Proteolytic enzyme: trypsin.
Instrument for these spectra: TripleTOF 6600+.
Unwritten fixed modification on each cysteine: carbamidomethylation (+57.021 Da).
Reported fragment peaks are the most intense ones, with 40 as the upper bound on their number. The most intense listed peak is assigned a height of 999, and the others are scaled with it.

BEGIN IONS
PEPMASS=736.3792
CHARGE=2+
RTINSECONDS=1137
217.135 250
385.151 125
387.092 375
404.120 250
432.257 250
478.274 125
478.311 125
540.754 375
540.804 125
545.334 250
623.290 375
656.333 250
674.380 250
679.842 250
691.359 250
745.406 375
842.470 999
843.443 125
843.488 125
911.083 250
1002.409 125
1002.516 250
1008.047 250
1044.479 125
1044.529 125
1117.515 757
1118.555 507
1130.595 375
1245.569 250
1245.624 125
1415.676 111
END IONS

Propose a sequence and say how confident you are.
LLQDCPAELSVAR
Assignment confidence: 0.99

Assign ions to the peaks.
432.26 y4, 545.33 y5, 674.38 y6, 745.41 y7, 842.47 y8, 1002.52 y9, 1117.52 y10, 1245.57 y11, 623.29 y11++, 679.84 y12++, 404.12 internal QDC

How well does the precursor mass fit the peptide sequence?
Taking 736.3823 as the calculated m/z, the error equals -4.2 ppm.

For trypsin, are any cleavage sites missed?
It has none.

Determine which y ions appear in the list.
y4, y5, y6, y7, y8, y9, y10, y11 and y12.

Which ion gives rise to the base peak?
Peak m/z 842.470 -> y8: the last 8 residues (PAELSVAR), charge 1+.